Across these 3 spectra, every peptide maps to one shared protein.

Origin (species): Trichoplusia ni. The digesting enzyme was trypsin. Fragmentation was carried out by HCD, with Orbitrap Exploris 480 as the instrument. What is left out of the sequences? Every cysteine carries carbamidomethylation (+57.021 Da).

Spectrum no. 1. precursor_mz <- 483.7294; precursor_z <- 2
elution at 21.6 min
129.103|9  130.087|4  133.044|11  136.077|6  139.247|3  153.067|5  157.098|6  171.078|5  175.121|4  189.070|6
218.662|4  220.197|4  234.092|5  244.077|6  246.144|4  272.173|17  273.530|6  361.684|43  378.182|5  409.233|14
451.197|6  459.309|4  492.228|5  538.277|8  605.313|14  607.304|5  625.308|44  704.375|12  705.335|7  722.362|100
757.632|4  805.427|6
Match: [Acetyl]-AMPSEHPR, 90%
What each peak is: 722.362 is y6; 625.308 is y5; 361.684 is y6++; 272.173 is y2; 409.233 is y3; 538.277 is y4; 705.335 is y6-NH3; 451.197 is internal PSEH; 607.304 is y5-H2O; 175.121 is y1

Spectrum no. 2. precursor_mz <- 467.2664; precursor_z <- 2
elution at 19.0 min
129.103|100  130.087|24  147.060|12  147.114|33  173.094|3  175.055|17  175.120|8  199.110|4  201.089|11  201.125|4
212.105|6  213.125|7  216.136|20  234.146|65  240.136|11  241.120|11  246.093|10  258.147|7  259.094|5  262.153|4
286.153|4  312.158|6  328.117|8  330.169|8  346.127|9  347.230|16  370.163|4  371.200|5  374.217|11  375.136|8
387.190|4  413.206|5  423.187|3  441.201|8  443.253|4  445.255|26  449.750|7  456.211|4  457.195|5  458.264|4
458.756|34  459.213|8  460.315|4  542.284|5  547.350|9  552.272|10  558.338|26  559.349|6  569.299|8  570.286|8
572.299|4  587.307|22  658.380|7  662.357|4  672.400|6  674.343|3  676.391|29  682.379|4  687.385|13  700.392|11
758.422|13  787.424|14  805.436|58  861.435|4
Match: KEESLISK, 99%
What each peak is: 129.103 is y1-H2O; 234.146 is y2; 805.436 is y7; 458.756 is precursor-NH3++; 147.114 is y1; 676.391 is y6; 130.087 is y1-NH3; 587.307 is b5; 216.136 is y2-H2O; 347.230 is y3; 787.424 is b7; 240.136 is b2-H2O; 700.392 is b6; 241.120 is b2-NH3; 346.127 is internal EES; 547.350 is y5; 459.213 is internal EESL; 570.286 is b5-NH3; 330.169 is internal ESL; 569.299 is b5-H2O; 328.117 is internal EES-H2O; 258.147 is b2; 658.380 is y6-H2O; 312.158 is internal ESL-H2O; 672.400 is a6; 457.195 is b4-NH3; 259.094 is internal EE; 387.190 is b3; 370.163 is b3-NH3; 443.253 is internal ESLI; 682.379 is b6-H2O; 460.315 is y4; 458.264 is precursor-H2O++; 456.211 is b4-H2O; 201.125 is internal SL

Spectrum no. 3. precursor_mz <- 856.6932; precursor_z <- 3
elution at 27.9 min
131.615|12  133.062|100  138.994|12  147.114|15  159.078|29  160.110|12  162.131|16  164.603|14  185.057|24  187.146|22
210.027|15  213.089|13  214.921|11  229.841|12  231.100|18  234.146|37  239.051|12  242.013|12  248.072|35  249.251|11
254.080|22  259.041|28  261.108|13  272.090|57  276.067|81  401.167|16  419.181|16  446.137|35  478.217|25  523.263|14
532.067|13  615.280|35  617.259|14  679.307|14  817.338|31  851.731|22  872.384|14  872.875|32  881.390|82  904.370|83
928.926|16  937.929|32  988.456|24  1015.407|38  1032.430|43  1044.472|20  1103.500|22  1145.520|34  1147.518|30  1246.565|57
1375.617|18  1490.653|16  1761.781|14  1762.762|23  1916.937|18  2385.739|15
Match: DCSTETIGNTDQTLQSSDHDESK, 99%
What each peak is: 904.370 is y8; 881.390 is y16++; 276.067 is b2; 1246.565 is y11; 1032.430 is y9; 1015.407 is y9-NH3; 234.146 is y2; 615.280 is y5; 446.137 is b4-H2O; 248.072 is a2; 1145.520 is y10; 937.929 is y17++; 872.875 is y16-NH3++; 817.338 is y7; 478.217 is y4; 988.456 is y18++; 1103.500 is y20++; 231.100 is y4-NH3++; 419.181 is internal STET; 928.926 is y17-H2O++; 147.114 is y1; 679.307 is y12-NH3++; 872.384 is y16-H2O++; 1761.781 is y16

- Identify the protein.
  Maternal protein tudor-like isoform X1 (LOC113498000, A0A7E5VZE7).